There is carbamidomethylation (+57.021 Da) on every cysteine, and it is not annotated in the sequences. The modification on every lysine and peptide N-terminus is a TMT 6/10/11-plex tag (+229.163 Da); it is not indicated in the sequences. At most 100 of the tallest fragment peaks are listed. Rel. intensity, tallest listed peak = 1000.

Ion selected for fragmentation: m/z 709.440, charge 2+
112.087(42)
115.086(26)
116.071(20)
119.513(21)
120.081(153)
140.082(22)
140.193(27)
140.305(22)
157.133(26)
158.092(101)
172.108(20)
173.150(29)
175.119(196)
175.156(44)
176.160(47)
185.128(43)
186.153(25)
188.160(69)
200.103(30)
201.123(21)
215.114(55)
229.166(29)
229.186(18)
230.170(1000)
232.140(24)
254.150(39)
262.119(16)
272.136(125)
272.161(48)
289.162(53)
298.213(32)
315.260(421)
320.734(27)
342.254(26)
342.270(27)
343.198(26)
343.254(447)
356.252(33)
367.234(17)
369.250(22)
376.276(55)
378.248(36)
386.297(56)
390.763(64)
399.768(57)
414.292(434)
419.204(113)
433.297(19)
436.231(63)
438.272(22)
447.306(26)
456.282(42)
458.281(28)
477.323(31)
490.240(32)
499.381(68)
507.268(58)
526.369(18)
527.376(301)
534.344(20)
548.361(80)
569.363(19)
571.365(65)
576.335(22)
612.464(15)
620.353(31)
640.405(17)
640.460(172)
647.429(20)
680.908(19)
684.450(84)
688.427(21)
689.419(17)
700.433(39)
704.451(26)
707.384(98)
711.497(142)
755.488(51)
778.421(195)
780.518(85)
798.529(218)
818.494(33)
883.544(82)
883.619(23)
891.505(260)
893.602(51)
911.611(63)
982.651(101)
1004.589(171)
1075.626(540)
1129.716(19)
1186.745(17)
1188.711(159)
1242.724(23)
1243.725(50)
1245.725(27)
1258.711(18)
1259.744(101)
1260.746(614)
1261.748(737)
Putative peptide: IAILASLAFGGR
Estimated confidence: confident
Modified residues: only the fixed ones; Elemental formula: C63[13C]4H113N16[15N]O16; Calculated monoisotopic mass: 1416.8656 Da; Intensity explained: 66%; Cleavages seen: 11 of 11; Precursor neutral mass: 1416.865 Da; Residues whose order the peaks leave open: none
Explained peaks: 175.119 = y1, 232.140 = y2, 289.162 = y3, 436.231 = y4, 507.268 = y5, 620.353 = y6, 707.384 = y7, 778.421 = y8, 891.505 = y9, 1004.589 = y10, 1075.626 = y11, 343.254 = b1, 414.292 = b2, 527.376 = b3, 640.460 = b4, 711.497 = b5, 798.529 = b6, 911.611 = b7, 982.651 = b8, 1129.716 = b9, 1186.745 = b10, 158.092 = y1-NH3, 215.114 = y2-NH3, 272.136 = y3-NH3, 419.204 = y4-NH3, 490.240 = y5-NH3, 780.518 = b6-H2O, 893.602 = b7-H2O, 315.260 = a1, 386.297 = a2, 499.381 = a3, 612.464 = a4, 883.619 = a7, 700.433 = prec-H2O(2+), 157.133 = AI-CO internal, 185.128 = AI internal, 201.123 = SL internal, 254.150 = LAS-H2O internal, 262.119 = FGG internal, 272.161 = LAS internal, 298.213 = AIL internal, 343.198 = ASLA internal, 369.250 = AILA internal, 112.087 = imm. R-NH3, 120.081 = imm. F, 230.170 = intact tag
Apparently also in the isolation window: EVLIAQIAGAINGVATK [z=3] - 376.276 = y1, 458.281 = b2, 477.323 = y2, 548.361 = y3, 571.365 = b3, 647.429 = y4, 684.450 = b4, 704.451 = y5, 755.488 = b5, 818.494 = y6, 883.544 = b6

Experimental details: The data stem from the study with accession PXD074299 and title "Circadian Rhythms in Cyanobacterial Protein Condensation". The sample is from Synechococcus elongatus PCC 7942 = FACHB-805. Sample details: strain: PCC 7942; time: dusk; extract: insoluble pellet fraction. Proteins were cut into peptides with trypsin. The measurements used Orbitrap Fusion Lumos as the mass spectrometer and HCD for fragmentation.